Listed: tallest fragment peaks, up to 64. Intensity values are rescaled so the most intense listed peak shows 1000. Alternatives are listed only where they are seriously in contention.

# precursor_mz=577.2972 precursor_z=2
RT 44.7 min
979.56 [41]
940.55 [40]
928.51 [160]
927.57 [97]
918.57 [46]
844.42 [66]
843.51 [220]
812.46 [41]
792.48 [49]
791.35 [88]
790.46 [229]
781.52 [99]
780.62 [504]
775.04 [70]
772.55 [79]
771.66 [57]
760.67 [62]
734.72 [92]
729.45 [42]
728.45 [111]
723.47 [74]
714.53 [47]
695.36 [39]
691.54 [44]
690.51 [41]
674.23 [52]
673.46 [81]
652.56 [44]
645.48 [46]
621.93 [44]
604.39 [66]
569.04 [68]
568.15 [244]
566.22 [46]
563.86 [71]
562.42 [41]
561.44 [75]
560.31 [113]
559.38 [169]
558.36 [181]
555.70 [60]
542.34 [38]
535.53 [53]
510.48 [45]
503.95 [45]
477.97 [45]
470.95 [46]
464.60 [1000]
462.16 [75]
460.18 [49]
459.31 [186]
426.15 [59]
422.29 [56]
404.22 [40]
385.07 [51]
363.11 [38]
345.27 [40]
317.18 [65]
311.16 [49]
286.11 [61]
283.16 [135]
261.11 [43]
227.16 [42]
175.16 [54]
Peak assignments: y1 +R at 175.16, y3 +FH at 459.31, y4 +V at 558.36, y6 +GL at 728.45, y7 +D at 843.51, b2 +FY at 311.16, b3 +D at 426.15, b6 +GLV at 695.36, b8 +FH at 979.56, a2 at 283.16, parent-H2O^2+ at 568.15, y3 M+1 at 460.18, y6 M+1 at 729.45, y7 M+1 at 844.42
ID: FYDGLVFHR, highly likely
Mods: none
Formula: C56H76N14O13
Error: +7.1 ppm
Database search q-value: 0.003
Measured neutral mass: 1152.580 Da

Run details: Taxon: Cutibacterium granulosum DSM 20700. Digestion of the proteins employed trypsin. Precursors were fragmented using CID; instrument: Orbitrap Fusion Lumos. Low-resolution MS/MS; allow 0.5 m/z on fragment masses.